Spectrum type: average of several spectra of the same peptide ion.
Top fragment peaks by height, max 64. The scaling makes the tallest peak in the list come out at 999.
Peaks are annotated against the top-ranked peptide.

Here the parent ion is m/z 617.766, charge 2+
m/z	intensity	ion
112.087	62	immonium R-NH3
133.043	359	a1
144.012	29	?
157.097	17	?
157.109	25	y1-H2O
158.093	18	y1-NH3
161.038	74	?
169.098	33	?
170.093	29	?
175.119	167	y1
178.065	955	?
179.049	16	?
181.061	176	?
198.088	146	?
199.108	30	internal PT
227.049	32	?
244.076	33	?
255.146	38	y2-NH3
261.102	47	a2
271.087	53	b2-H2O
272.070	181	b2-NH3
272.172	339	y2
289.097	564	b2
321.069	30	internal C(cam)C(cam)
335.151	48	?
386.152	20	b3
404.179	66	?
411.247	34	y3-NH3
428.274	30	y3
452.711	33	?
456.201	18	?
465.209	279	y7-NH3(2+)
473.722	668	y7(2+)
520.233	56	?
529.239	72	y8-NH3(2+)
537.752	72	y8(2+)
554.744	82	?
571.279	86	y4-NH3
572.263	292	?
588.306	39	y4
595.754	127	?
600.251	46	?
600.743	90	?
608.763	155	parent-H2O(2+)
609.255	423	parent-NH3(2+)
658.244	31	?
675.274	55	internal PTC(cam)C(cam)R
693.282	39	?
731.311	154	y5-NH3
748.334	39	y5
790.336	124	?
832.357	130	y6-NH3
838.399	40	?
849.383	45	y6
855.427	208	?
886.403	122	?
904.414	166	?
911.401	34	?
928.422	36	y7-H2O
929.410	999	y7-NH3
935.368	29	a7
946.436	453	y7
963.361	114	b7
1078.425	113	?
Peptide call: C(cam)QPTC(cam)C(cam)RPR
Estimated probability: 99%
Formula: C46H79N19O15S3 | Calculated monoisotopic mass: 1233.5165 Da | Bond coverage: 8 of 8 | Organism: Homo sapiens | Order taken from the database: none

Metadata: The sample was sourced from Homo sapiens. Fragmentation mode: HCD.